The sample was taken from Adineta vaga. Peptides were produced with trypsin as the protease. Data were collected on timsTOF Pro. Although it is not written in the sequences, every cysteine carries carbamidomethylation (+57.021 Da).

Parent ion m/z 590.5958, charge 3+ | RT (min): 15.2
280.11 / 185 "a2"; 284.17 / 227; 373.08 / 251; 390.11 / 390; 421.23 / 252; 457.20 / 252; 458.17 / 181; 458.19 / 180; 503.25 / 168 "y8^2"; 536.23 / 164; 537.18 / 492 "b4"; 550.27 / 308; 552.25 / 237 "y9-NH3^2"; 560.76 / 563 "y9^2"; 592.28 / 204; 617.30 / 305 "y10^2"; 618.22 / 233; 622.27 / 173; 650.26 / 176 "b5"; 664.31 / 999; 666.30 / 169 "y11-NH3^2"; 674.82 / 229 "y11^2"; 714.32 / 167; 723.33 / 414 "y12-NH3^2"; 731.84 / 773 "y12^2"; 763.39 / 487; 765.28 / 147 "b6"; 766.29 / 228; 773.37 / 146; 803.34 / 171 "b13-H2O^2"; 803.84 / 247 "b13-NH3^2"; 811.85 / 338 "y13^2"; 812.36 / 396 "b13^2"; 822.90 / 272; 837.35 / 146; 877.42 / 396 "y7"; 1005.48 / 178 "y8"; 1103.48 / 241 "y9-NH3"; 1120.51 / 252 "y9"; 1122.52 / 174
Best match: FCNDIDQDVNKHLK plus an aluminium ion in place of three protons (+23.958 Da), site not determined
Assignment confidence: 90%